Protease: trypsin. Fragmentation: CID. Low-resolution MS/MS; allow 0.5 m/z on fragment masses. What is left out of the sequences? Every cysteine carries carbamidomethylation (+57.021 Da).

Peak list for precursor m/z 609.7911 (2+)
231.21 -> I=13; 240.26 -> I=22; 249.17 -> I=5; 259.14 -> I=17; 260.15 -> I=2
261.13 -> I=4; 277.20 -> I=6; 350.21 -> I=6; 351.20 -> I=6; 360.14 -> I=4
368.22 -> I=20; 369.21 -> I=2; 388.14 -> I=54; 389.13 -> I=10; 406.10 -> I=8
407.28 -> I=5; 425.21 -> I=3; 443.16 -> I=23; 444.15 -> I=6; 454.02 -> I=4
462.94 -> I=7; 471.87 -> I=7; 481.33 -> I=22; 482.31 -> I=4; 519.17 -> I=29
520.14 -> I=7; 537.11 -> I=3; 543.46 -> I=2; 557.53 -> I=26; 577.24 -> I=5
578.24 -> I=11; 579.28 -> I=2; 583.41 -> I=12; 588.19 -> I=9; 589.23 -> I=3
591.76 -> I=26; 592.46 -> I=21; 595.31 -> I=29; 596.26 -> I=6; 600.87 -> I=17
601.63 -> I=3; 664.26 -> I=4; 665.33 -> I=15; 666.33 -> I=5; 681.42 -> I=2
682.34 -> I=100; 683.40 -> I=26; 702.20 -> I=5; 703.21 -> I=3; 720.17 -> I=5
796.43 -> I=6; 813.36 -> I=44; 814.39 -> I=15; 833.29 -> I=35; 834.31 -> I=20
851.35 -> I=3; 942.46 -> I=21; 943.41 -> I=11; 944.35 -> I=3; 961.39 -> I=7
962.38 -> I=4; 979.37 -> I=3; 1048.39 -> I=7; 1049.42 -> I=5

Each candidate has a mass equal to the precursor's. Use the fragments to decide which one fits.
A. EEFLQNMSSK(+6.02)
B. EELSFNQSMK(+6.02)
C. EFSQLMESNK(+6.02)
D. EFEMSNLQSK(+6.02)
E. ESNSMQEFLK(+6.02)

(D)
The number of matched b and y ions is 8 for A, 2 for B, 3 for C, 14 for D and 0 for E.

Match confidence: 99%
Explained peaks: 240.26 y2 | 249.17 a2 | 259.14 b2-H2O | 277.20 b2 | 350.21 y3-H2O | 351.20 y3-NH3 | 368.22 y3 | 369.21 y3 13C | 388.14 b3-H2O | 389.13 b3-H2O 13C | 406.10 b3 | 471.87 y8++ | 481.33 y4 | 482.31 y4 13C | 519.17 b4-H2O | 537.11 b4 | 577.24 y5-H2O | 578.24 y5-NH3 | 579.28 y5-NH3 13C | 595.31 y5 | 600.87 precursor-H2O++ | 665.33 y6-NH3 | 666.33 y6-NH3 13C | 682.34 y6 | 683.40 y6 13C | 720.17 b6-H2O | 796.43 y7-NH3 | 813.36 y7 | 814.39 y7 13C | 833.29 b7-H2O | 851.35 b7 | 942.46 y8 | 943.41 y8 13C | 961.39 b8-H2O | 979.37 b8 | 1048.39 b9-H2O